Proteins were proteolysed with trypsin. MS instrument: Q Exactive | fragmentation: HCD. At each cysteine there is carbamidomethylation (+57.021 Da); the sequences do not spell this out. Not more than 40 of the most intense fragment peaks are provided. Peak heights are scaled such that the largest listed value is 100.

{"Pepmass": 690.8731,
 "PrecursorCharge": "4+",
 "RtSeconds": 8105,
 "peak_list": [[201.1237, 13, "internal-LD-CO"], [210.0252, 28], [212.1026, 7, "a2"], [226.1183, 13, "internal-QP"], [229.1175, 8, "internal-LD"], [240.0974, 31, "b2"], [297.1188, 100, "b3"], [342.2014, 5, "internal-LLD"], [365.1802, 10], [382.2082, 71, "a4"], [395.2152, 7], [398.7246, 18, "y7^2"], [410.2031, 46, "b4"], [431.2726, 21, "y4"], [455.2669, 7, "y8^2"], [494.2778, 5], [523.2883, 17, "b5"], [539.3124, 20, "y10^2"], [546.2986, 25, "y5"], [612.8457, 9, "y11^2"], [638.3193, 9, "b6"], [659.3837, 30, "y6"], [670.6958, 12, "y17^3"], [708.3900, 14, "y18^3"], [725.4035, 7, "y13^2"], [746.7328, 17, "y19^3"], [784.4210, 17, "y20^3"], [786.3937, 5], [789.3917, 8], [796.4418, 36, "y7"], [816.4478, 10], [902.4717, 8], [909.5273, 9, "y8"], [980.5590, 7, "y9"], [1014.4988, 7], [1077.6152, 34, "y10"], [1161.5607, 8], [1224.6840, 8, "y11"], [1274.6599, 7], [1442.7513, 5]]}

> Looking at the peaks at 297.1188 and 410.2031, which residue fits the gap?
Observed 113.0843, residue mass 113.0841, matched to leucine or isoleucine (L/I).

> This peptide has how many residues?
The peptide has 24 residues.

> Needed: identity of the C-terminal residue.
It is arginine (R).

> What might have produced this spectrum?
1) [Gln->pyro-Glu]-QQGLLDLFERQPQFPAIHIDKAGR 0.99

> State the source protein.
Mitochondrial RNA binding complex 1 subunit (LtaPh_3327400, A0A640KWS6, Leishmania tarentolae), residues 265 to 288.

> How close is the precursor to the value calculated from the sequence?
Theoretical m/z = 690.8700, thus error = +4.5 ppm.

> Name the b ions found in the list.
b2, b3, b4, b5 and b6.

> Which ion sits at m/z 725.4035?
Ion y13^2 is the peak at m/z 725.4035: the last 13 residues (PQFPAIHIDKAGR), charge 2+.